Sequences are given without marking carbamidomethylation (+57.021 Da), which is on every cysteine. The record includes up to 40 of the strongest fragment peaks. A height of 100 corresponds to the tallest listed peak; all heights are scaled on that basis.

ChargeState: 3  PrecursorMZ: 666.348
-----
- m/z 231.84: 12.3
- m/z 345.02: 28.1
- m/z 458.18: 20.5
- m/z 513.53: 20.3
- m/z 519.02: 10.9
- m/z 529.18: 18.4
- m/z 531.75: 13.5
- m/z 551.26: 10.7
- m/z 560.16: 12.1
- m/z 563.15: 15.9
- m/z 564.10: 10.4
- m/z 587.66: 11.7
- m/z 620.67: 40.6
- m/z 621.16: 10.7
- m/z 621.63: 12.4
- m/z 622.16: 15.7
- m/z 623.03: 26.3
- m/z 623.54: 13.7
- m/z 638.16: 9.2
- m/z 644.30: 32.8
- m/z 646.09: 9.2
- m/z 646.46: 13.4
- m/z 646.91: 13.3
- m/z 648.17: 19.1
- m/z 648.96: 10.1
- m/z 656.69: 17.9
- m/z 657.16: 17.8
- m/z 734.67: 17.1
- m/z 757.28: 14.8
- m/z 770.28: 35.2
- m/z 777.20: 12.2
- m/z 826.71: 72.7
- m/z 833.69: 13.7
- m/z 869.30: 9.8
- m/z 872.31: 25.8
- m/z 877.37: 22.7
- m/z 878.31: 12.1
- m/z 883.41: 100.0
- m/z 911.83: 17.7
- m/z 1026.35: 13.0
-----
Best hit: IVPHDETYAVDLDALLGR, 50%; else LVPHDETYAVDLDALLGR, 50%
These differ only by I and L, which have the same mass.
Neutral mass: 1996.022 Da
Matched peaks under the best match: 231.84 (y2), 345.02 (y3), 458.18 (y4), 513.53 (b9++), 529.18 (y5), 563.15 (b10++ or y15+++), 620.67 (b11++), 644.30 (y6), 734.67 (b13++), 757.28 (y7), 770.28 (b14++), 826.71 (b15++), 872.31 (y8), 883.41 (b16++), 911.83 (b17++), 1026.35 (b9)

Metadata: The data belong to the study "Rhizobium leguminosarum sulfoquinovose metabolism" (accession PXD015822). This sample is of Rhizobium cf. leguminosarum origin. Sample details: material: whole cell lysate; treatment: sulfoquinovose. The digestion used trypsin. Measured on LTQ Orbitrap Elite (CID). Low-resolution MS/MS; allow 0.5 m/z on fragment masses.